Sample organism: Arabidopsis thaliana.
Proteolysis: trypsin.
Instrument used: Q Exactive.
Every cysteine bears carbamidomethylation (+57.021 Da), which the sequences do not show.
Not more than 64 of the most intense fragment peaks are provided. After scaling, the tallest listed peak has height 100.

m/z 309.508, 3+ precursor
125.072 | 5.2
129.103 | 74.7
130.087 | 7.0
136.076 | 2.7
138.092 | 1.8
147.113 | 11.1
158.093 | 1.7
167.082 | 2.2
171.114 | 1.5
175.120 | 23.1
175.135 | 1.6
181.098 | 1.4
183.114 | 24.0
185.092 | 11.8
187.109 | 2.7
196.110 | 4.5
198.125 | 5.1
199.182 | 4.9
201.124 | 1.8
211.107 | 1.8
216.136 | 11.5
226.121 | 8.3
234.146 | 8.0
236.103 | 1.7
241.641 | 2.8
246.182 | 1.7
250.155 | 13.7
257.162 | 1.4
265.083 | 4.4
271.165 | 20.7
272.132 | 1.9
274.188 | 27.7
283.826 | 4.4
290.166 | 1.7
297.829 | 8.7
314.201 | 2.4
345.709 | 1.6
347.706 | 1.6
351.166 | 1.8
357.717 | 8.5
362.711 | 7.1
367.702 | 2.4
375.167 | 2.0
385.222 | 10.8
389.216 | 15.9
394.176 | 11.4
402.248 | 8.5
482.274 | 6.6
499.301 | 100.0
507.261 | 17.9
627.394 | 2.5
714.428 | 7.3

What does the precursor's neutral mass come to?
It comes to 925.502 Da, via (m/z − 1.00728) × 3.

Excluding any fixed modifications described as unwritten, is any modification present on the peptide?
No, none.

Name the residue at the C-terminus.
Arginine, written R.

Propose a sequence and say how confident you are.
DPSKPQVR (very high)

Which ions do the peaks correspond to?
ion	m/z
y1-NH3	158.09
y1	175.12
a2	185.09
int. PQ-CO	198.13
int. SK	216.14
int. PQ	226.12
y4-NH3++	241.64
y4++	250.16
y2-NH3	257.16
y7+++	271.17
y2	274.19
y5++	314.20
y6++	357.72
y3-NH3	385.22
y3	402.25
y4-NH3	482.27
y4	499.30
b5-H2O	507.26
y5	627.39
y6	714.43